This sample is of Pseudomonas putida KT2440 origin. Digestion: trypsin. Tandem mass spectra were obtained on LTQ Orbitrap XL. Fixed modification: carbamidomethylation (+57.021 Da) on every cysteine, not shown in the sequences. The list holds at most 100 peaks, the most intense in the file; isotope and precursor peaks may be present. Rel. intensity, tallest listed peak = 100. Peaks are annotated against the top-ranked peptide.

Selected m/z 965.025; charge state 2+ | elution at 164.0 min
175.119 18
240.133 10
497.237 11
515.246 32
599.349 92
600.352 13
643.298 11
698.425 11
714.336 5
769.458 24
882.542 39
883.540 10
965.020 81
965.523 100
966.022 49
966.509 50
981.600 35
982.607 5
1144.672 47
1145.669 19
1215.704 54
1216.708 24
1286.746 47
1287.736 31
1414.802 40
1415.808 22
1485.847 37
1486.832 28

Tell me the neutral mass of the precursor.
1928.035 Da, where the mass equals 2 times (m/z − 1.00728).

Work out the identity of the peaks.
175.119 y1 +R, 599.349 y5, 698.425 y6 +V, 769.458 y7 +A, 882.542 y8 +L, 981.600 y9 +V, 1144.672 y10 +Y, 1215.704 y11 +A, 1286.746 y12 +A, 1414.802 y13 +Q, 1485.847 y14 +A, 515.246 b5, 643.298 b6 +Q, 714.336 b7 +A, 497.237 b5-H2O, 965.020 prec²⁺, 600.352 y5 13C, 883.540 y8 13C, 965.523 prec²⁺ 13C, 966.022 prec²⁺ 13C2, 982.607 y9 13C, 1145.669 y10 13C, 1216.708 y11 13C, 1415.808 y13 13C

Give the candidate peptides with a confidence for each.
DAEKAQAAYVLAVPVIDR (99%)

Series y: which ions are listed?
y1, y5, y6, y7, y8, y9, y10, y11, y12, y13 and y14.

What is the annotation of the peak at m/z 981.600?
At m/z 981.600 the ion is y9, which denotes the last 9 residues (VLAVPVIDR), charge 1+.

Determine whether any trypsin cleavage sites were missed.
Yes, 1; the enzyme did not cut after K4.

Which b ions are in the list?
b5, b6 and b7.